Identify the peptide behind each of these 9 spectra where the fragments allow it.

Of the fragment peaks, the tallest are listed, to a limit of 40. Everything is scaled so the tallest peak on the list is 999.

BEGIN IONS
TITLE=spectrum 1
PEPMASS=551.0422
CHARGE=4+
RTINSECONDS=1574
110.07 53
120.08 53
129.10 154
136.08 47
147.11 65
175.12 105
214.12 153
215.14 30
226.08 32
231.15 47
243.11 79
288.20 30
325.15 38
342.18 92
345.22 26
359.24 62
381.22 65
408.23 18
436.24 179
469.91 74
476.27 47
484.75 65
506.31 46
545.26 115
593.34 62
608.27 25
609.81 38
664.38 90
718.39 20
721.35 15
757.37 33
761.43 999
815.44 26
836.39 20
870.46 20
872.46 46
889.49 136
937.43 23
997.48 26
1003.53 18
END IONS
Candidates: {"KLEEEQIILEDQNC(+57.02)KLAK": "60%"}
Measured neutral mass: 2200.140 Da
What each peak is:
m/z 129.10: y1-H2O
m/z 147.11: y1
m/z 609.81: y10²⁺
m/z 757.37: b6
m/z 870.46: b7

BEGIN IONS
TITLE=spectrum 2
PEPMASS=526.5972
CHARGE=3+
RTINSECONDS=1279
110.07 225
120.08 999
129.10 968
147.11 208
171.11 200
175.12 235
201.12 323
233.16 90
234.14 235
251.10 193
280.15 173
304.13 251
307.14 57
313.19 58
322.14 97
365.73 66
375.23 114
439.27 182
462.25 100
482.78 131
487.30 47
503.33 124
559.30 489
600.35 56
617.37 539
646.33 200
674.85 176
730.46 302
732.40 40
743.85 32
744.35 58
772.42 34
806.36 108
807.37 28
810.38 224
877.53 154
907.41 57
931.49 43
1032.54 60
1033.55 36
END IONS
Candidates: {"QLKDSVTC(+57.02)SPGMVR": "90%"}
Share of listed intensity explained: 18%
Bonds covered: 6 of 13
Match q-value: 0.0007
Measured neutral mass: 1576.770 Da
What each peak is:
m/z 175.12: y1
m/z 280.15: y5²⁺
m/z 462.25: y4
m/z 559.30: y5
m/z 646.33: y6
m/z 772.42: b7
m/z 806.36: y7
m/z 907.41: y8

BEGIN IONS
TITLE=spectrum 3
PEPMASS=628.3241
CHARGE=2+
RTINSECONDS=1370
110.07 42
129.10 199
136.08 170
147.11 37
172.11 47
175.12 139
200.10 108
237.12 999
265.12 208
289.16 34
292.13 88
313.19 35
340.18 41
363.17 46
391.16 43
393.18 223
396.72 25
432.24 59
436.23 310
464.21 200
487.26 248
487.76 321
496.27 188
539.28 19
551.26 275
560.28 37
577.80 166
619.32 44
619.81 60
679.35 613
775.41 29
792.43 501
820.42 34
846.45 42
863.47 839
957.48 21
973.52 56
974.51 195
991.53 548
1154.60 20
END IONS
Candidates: {"TYQAIKDFNR": "99%"}
Share of listed intensity explained: 95%
Bonds covered: 9 of 9
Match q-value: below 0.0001
Measured neutral mass: 1254.634 Da
What each peak is:
m/z 136.08: imm(Y)
m/z 172.11: internal QA-CO
m/z 175.12: y1
m/z 200.10: internal QA
m/z 237.12: a2
m/z 265.12: b2
m/z 289.16: y2
m/z 292.13: internal YQ
m/z 313.19: internal QAI
m/z 340.18: y5²⁺
m/z 363.17: internal YQA
m/z 393.18: b3
m/z 396.72: y6²⁺
m/z 432.24: y7²⁺
m/z 436.23: y3
m/z 464.21: b4
m/z 487.26: y8-H2O²⁺
m/z 487.76: y8-NH3²⁺
m/z 496.27: y8²⁺
m/z 551.26: y4
m/z 577.80: y9²⁺
m/z 619.32: prec-H2O²⁺
m/z 619.81: prec-NH3²⁺
m/z 679.35: y5
m/z 775.41: y6-NH3
m/z 792.43: y6
m/z 820.42: b7
m/z 846.45: y7-NH3
m/z 863.47: y7
m/z 973.52: y8-H2O
m/z 974.51: y8-NH3
m/z 991.53: y8
m/z 1154.60: y9

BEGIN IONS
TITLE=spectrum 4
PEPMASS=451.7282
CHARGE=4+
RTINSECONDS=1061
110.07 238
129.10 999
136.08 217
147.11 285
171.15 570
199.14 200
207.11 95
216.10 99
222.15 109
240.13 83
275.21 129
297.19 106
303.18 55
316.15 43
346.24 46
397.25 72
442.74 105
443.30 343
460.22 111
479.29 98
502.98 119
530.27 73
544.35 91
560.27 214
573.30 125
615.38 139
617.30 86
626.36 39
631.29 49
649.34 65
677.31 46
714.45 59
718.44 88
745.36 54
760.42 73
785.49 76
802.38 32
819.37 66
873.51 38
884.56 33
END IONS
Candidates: {"NTPC(+57.02)SENKLDIQEKK": "90%"}
Share of listed intensity explained: 30%
Bonds covered: 5 of 14
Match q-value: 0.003
Measured neutral mass: 1802.884 Da
What each peak is:
m/z 129.10: y1-H2O
m/z 147.11: y1
m/z 216.10: b2
m/z 275.21: y2
m/z 530.27: y13³⁺
m/z 760.42: y6
m/z 873.51: y7

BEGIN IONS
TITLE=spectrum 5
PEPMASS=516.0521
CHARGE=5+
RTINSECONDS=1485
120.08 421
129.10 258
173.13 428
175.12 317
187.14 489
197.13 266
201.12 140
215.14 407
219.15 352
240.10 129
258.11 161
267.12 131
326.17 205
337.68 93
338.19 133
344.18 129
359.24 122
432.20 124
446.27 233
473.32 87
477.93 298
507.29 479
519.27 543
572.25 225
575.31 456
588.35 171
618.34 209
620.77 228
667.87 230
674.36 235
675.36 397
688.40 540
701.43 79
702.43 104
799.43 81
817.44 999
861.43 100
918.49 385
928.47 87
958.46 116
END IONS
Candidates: {"TVTIENHPHLPPPPMC(+57.02)SVHPC(+57.02)R": "60%"}
Measured neutral mass: 2575.224 Da
What each peak is:
m/z 173.13: a2
m/z 175.12: y1
m/z 201.12: b2
m/z 432.20: y3
m/z 572.25: y9²⁺
m/z 620.77: y10²⁺

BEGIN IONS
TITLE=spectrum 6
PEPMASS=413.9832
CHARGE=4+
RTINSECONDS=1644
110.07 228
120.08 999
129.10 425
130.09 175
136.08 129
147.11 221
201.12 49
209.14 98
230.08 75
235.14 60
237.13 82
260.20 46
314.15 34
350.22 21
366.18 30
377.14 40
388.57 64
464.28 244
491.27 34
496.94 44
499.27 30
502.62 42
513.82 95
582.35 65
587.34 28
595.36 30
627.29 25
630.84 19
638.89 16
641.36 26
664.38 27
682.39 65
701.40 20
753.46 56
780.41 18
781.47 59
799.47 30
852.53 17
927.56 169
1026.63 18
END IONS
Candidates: {"FNDIHVPVRLESVK": "90%"}
Share of listed intensity explained: 83%
Bonds covered: 6 of 13
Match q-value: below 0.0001
Measured neutral mass: 1651.904 Da
What each peak is:
m/z 110.07: imm(H)
m/z 120.08: imm(F)
m/z 129.10: y1-H2O
m/z 130.09: y1-NH3
m/z 147.11: y1
m/z 209.14: internal HV-CO
m/z 230.08: internal ND
m/z 237.13: internal HV
m/z 314.15: b5²⁺
m/z 350.22: internal IHV
m/z 366.18: internal DIH
m/z 377.14: b3
m/z 388.57: y10³⁺
m/z 464.28: y8²⁺
m/z 502.62: y13³⁺
m/z 513.82: y9²⁺
m/z 582.35: y10²⁺
m/z 595.36: internal PVRLE
m/z 627.29: b5
m/z 638.89: y11²⁺
m/z 682.39: internal PVRLES
m/z 927.56: y8
m/z 1026.63: y9

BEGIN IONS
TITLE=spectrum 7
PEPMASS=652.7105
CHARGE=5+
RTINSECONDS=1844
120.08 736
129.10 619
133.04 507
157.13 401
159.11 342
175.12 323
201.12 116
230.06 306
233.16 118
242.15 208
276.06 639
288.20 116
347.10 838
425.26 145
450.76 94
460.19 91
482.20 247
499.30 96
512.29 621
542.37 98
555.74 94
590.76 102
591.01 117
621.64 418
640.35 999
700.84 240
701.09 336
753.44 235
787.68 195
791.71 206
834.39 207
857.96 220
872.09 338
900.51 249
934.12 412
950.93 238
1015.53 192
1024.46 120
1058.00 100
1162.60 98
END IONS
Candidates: {"C(+57.02)DAISVLEKEHDYRDEHFDFIQSHIR": "99%"}
Share of listed intensity explained: 65%
Bonds covered: 16 of 25
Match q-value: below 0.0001
Measured neutral mass: 3258.516 Da
What each peak is:
m/z 120.08: imm(F)
m/z 133.04: a1
m/z 175.12: y1
m/z 201.12: internal IS
m/z 242.15: internal IQ
m/z 276.06: b2
m/z 288.20: y2
m/z 347.10: b3
m/z 425.26: y3
m/z 450.76: y7²⁺
m/z 460.19: b4
m/z 512.29: y4
m/z 621.64: y14³⁺
m/z 640.35: y5
m/z 753.44: y6
m/z 834.39: y19³⁺
m/z 872.09: y20³⁺
m/z 900.51: y7
m/z 934.12: y22³⁺
m/z 1015.53: y8
m/z 1058.00: y16²⁺
m/z 1162.60: y9

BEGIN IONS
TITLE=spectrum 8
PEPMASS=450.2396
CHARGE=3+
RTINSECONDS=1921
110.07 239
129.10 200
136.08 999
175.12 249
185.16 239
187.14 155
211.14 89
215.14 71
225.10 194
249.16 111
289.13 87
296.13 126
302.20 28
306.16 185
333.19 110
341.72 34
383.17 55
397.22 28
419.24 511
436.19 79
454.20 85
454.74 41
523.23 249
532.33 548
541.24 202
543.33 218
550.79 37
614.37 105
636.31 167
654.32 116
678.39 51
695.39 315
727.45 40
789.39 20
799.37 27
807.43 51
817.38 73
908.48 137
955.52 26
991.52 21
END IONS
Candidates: {"SHASASLYLLMR": "99%"}
Share of listed intensity explained: 72%
Bonds covered: 10 of 11
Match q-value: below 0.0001
Measured neutral mass: 1347.697 Da
What each peak is:
m/z 110.07: imm(H)
m/z 136.08: imm(Y)
m/z 175.12: y1
m/z 225.10: b2
m/z 289.13: y2-NH3
m/z 296.13: b3
m/z 306.16: y2
m/z 383.17: b4
m/z 419.24: y3
m/z 436.19: b5-H2O
m/z 454.20: b5
m/z 523.23: b6-H2O
m/z 532.33: y4
m/z 541.24: b6
m/z 636.31: b7-H2O
m/z 654.32: b7
m/z 695.39: y5
m/z 789.39: a8
m/z 799.37: b8-H2O
m/z 817.38: b8

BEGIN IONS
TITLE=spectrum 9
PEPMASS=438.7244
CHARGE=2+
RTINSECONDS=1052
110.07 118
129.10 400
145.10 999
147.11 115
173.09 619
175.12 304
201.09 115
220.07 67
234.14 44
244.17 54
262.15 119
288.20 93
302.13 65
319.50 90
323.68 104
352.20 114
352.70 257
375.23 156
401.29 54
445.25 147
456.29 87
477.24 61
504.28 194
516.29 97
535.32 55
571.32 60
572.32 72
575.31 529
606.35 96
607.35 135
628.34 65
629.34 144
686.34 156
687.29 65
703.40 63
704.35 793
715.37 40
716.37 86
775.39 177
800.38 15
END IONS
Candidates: {"TAEAELSR": "99%"}
Share of listed intensity explained: 60%
Bonds covered: 7 of 7
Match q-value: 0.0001
Measured neutral mass: 875.434 Da
What each peak is:
m/z 145.10: a2
m/z 173.09: b2
m/z 175.12: y1
m/z 201.09: internal AE
m/z 262.15: y2
m/z 302.13: b3
m/z 375.23: y3
m/z 504.28: y4
m/z 575.31: y5
m/z 686.34: y6-H2O
m/z 704.35: y6
m/z 775.39: y7

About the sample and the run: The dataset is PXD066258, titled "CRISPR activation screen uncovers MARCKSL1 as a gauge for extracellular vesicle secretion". Sample: Homo sapiens. TurboID streptavidin pull-down gel bands; reduction, alkylation, in-gel trypsin digestion. The proteins were cleaved with trypsin. Tandem mass spectra were obtained by HCD.